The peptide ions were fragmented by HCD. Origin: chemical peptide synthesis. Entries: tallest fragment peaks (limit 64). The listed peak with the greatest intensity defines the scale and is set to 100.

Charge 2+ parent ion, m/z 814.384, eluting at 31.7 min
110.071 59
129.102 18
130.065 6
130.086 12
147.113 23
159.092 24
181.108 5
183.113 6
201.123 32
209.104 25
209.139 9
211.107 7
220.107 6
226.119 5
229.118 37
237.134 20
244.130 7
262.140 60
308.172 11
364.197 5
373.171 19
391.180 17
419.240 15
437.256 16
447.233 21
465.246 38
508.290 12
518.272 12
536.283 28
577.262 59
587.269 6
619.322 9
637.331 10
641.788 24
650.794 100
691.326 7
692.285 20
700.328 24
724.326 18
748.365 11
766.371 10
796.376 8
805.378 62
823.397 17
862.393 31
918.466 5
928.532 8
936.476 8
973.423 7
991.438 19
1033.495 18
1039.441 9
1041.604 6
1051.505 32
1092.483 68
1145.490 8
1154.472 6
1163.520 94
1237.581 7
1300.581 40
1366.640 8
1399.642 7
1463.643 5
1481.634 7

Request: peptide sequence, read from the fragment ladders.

A precursor at m/z 814.384 with charge 2+ means a neutral mass of 1626.753 Da.

y series (read from the C-terminus; start 19.018, water plus a proton):
y1 147.113: +128.095 = K
y2 262.140: +115.027 = D
y3 391.180: +129.040 = E
y4 577.262: +186.082 = W
y5 692.285: +115.023 = D
y6 805.378: +113.093 = L/I
y7 862.393: +57.015 = G
y8 991.438: +129.045 = E
y9 1092.483: +101.045 = T
y10 1163.520: +71.037 = A
y11 1300.581: +137.061 = H
y12 1399.642: +99.061 = V
Difference between MH+ and the last y ion: 228.12 = possibly D + L/I, or E + V (order not shown)

b fragments, read from the N-terminus, starting with one proton (1.007):
b2 229.118: +228.111 = possibly D + L/I, or E + V, or M + P (order not shown)
b4 465.246: +236.128 = possibly H + V (order not shown)
b5 536.283: +71.037 = A
b6 637.331: +101.048 = T
b7 766.371: +129.040 = E
b8 823.397: +57.026 = G
b9 936.476: +113.079 = L/I
b10 1051.505: +115.029 = D
b11 1237.581: +186.076 = W
MH+ - H2O - last b ion: 372.17 = a mass that would fit W + W

What the steps support is (228.111 Da)VHATEGLDWEDK; they leave the rest open. Mass does not tell L from I, so L stands for either.

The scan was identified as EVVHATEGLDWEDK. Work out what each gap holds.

228.111: EV, 228.111 by calculation
Whole peptide: calculated 1626.753 Da, measured 1626.753.

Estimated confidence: 99%
Identified fragments: 147.11 (y1); 262.14 (y2); 391.18 (y3); 577.26 (y4); 692.29 (y5); 805.38 (y6); 862.39 (y7); 991.44 (y8); 1092.48 (y9); 1163.52 (y10); 1300.58 (y11); 650.79 (y11++); 1399.64 (y12); 700.33 (y12++); 229.12 (b2); 465.25 (b4); 536.28 (b5); 637.33 (b6); 766.37 (b7); 823.40 (b8); 936.48 (b9); 1051.51 (b10); 1237.58 (b11); 129.10 (y1-H2O); 130.09 (y1-NH3); 244.13 (y2-H2O); 373.17 (y3-H2O); 973.42 (y8-H2O); 641.79 (y11-H2O++); 691.33 (y12-H2O++); 211.11 (b2-H2O); 447.23 (b4-H2O); 518.27 (b5-H2O); 619.32 (b6-H2O); 748.37 (b7-H2O); 918.47 (b9-H2O); 1033.50 (b10-H2O); 1463.64 (b13-H2O); 201.12 (a2); 508.29 (a5); 181.11 (internal HA-CO); 209.10 (internal HA); 209.14 (internal VH-CO); 237.13 (internal VH); 308.17 (internal VHA); 110.07 (imm H); 159.09 (imm W)